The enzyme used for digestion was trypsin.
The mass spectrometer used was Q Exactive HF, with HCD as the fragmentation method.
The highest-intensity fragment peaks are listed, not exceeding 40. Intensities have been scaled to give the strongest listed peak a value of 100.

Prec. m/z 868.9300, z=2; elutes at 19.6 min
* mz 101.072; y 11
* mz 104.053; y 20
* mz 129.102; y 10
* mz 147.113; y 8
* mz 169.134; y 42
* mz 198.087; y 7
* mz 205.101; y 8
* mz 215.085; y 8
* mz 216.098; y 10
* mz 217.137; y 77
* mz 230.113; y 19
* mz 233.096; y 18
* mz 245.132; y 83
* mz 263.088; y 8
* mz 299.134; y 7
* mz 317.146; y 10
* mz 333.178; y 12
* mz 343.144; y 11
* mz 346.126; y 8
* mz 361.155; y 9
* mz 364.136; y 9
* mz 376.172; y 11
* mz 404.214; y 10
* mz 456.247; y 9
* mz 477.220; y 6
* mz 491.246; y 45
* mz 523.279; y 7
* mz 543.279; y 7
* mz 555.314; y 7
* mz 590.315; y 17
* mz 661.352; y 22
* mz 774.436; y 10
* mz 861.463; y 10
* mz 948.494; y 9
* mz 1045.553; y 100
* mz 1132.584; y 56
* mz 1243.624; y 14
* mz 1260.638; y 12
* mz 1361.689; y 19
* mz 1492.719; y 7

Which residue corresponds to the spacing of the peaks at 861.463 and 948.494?
Peak-to-peak difference 87.031; matches serine (S), residue mass 87.032.

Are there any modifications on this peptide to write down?
Modifications to report: none.

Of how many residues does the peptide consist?
A total of 17 residues.

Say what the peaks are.
101.072 [Imm-Q] | 104.053 [Imm-M] | 129.102 [y1-H2O] | 147.113 [y1] | 198.087 [internal QS-H2O] | 205.101 [internal MT-CO] | 215.085 [internal MT-H2O] | 216.098 [internal QS] | 217.137 [a2] | 230.113 [internal TQ] | 233.096 [internal MT] | 245.132 [b2] | 263.088 [internal MM] | 299.134 [internal TQS-H2O] | 317.146 [internal TQS] | 333.178 [y3] | 343.144 [internal MTQ-H2O] | 346.126 [internal MMT-H2O] | 361.155 [internal MTQ] | 364.136 [internal MMT] | 376.172 [b3] | 404.214 [y4] | 456.247 [internal PSSLA] | 477.220 [b4] | 491.246 [y5] | 523.279 [y11++] | 555.314 [internal PSSLAV] | 590.315 [y6] | 661.352 [y7] | 774.436 [y8] | 861.463 [y9] | 948.494 [y10] | 1045.553 [y11] | 1132.584 [y12] | 1243.624 [y13-NH3] | 1260.638 [y13] | 1361.689 [y14] | 1492.719 [y15]

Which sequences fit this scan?
IMMTQSPSSLAVSAGEK
How sure: 0.99
Could also be: nothing close

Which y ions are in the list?
y1, y3, y4, y5, y6, y7, y8, y9, y10, y11, y12, y13, y14 and y15.

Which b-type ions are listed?
b2, b3 and b4.